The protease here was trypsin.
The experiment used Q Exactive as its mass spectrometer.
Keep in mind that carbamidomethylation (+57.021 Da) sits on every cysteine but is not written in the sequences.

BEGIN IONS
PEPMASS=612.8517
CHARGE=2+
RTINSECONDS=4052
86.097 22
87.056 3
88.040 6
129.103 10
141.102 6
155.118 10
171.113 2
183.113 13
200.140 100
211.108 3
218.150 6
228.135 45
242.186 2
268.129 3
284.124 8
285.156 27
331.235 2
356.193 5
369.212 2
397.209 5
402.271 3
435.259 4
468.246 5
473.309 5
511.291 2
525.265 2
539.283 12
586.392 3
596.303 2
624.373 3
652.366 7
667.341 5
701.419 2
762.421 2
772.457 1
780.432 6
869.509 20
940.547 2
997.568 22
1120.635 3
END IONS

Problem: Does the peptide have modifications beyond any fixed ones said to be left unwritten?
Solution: Negative.

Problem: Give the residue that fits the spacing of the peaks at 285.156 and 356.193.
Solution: Subtraction gives 71.037, which matches the residue mass of alanine (A) (71.037).

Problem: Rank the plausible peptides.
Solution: NIGAPADIAALKA, firm, 99%

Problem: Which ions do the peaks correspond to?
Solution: 86.097 = imm(L/I); 87.056 = a1; 88.040 = imm(D); 171.113 = IG internal; 200.140 = a2; 211.108 = b2-NH3; 218.150 = y2; 228.135 = b2; 242.186 = LK internal; 268.129 = b3-NH3; 284.124 = PAD internal; 285.156 = b3; 331.235 = y3; 356.193 = b4; 397.209 = PADI internal; 402.271 = y4; 435.259 = y9 2+; 468.246 = PADIA internal; 473.309 = y5; 539.283 = PADIAA internal; 586.392 = y6; 701.419 = y7; 772.457 = y8; 869.509 = y9; 940.547 = y10; 997.568 = y11

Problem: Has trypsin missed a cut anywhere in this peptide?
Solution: The count is 1, after K12.

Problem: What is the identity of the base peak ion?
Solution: It is a2 at m/z 200.140: the first 2 residues (NI), charge 1+, minus CO.

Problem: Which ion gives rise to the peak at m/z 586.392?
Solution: The signal at m/z 586.392 corresponds to y6, namely the last 6 residues (IAALKA), charge 1+.